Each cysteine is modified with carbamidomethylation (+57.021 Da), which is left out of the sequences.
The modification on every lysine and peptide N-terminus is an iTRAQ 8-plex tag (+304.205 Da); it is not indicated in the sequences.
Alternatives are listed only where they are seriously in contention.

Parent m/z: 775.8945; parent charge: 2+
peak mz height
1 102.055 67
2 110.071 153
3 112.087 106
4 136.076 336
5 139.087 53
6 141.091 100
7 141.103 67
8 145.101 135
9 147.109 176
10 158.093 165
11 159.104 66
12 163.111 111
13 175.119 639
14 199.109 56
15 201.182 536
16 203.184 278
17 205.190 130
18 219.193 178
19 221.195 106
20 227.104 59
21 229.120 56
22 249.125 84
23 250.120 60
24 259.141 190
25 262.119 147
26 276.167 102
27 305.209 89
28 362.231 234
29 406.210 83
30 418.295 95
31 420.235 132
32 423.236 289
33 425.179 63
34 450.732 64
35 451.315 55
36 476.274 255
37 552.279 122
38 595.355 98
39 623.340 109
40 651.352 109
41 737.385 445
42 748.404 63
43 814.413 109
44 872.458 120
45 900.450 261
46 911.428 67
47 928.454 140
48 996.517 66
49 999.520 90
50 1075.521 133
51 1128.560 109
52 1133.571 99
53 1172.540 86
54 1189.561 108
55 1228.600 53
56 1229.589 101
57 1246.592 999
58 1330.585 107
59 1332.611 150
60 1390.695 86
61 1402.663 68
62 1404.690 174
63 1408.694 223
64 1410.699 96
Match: GNFNYVEFTR
Confidence: 99%
Chemical formula: C64[13C]7H103N18[15N]O20; Precursor error: -5.6 ppm; Explained intensity: 50%; Cleavages seen: 9 of 9; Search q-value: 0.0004; Neutral mass: 1549.774 Da; Residues the ladder does not order: none
Peak labels:
m/z 175.119: y1
m/z 737.385: b4
m/z 136.076: Y immonium
m/z 423.236: y3
m/z 900.450: b5
m/z 476.274: b2
m/z 362.231: b1
m/z 259.141: y2-NH3
m/z 158.093: y1-NH3
m/z 262.119: internal NF
m/z 928.454: y7
m/z 1075.521: y8
m/z 552.279: y4
m/z 872.458: a5
m/z 814.413: y6
m/z 1128.560: b7
m/z 623.340: b3
m/z 651.352: y5
m/z 1189.561: y9
m/z 112.087: R-NH3 immonium
m/z 276.167: y2
m/z 595.355: a3
m/z 999.520: b6
m/z 1172.540: y9-NH3
m/z 249.125: internal FT
m/z 406.210: y3-NH3
m/z 911.428: y7-NH3
m/z 102.055: E immonium
m/z 425.179: internal FNY
m/z 229.120: internal VE

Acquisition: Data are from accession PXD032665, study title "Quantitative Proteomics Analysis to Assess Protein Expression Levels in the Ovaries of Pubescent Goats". The sample comes from Capra hircus. The sample: strain: Anhui white goat; material: ovary; itraq mix: prepubertal and pubertal ovaries. Enzymatic digestion was performed using trypsin. Spectrometer: Q Exactive HF.